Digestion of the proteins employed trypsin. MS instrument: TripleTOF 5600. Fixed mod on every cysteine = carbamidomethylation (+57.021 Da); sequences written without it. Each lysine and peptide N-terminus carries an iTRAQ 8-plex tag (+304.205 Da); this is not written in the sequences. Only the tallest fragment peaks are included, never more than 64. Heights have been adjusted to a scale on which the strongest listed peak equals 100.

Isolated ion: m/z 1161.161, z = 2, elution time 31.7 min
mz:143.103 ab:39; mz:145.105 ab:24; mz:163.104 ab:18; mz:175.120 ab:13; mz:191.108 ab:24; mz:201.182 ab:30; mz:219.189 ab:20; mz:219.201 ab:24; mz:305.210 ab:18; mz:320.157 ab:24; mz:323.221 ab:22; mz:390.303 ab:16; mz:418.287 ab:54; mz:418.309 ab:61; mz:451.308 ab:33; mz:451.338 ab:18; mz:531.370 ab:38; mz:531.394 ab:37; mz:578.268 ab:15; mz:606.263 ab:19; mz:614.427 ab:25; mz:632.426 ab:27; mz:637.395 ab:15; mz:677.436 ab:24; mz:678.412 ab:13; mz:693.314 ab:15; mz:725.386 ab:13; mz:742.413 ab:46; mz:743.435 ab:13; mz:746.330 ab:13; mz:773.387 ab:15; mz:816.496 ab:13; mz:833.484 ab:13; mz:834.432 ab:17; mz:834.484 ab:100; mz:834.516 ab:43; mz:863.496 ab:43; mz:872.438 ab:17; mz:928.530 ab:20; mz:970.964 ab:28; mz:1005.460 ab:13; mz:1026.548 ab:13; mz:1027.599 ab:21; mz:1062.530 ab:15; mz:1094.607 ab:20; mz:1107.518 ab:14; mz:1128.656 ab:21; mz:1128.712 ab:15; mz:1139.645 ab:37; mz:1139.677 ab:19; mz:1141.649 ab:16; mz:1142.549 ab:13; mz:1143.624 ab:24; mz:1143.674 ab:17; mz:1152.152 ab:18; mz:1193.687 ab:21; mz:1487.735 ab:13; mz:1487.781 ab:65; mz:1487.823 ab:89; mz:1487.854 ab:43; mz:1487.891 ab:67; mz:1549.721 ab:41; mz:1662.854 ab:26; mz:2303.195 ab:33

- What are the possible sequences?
  1. IITSDPYVTVSVPQATVAR - 99%

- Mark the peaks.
  175.12  y1
742.41  y7
928.53  y9
1027.60  y10
1128.66  y11
1487.82  y14
531.37  b2
632.43  b3
834.48  b5
1094.61  b7
1193.69  b8
725.39  y7-NH3
614.43  b3-H2O
390.30  a1
1152.15  parent-H2O++

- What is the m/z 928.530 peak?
  m/z 928.530 is y9: the last 9 residues (SVPQATVAR), charge 1+.

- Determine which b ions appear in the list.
  b2, b3, b5, b7 and b8.

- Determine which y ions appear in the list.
  y1, y7, y9, y10, y11 and y14.